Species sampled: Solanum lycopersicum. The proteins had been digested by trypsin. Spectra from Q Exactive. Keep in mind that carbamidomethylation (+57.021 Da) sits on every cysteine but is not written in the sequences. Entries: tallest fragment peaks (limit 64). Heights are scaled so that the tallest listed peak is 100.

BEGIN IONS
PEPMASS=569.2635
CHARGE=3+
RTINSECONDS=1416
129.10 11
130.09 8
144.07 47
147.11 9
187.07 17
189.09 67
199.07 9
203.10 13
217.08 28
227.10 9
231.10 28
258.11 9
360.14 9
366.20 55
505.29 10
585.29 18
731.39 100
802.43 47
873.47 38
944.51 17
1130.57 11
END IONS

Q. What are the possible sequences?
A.
  DTTEEGEAAAPEETKK [very high]

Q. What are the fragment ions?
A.
147.11: y1 +K
505.29: y4 +ETK
731.39: y6 +PE
366.20: y6++
802.43: y7 +A
873.47: y8 +A
944.51: y9 +A
1130.57: y11 +GE
217.08: b2 +DT
129.10: y1-H2O
130.09: y1-NH3
199.07: b2-H2O
189.09: a2
187.07: int EG
203.10: int TT
227.10: int PE
231.10: int TE
258.11: int GEA
360.14: int TEE
585.29: int PEETK

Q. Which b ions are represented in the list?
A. b2.

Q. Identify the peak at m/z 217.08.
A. The peak at m/z 217.08 is assigned to b2, which represents the first 2 residues (DT), charge 1+.

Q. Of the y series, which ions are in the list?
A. y1, y4, y6, y7, y8, y9 and y11.

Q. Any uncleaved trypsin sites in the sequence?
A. 1 (after K15).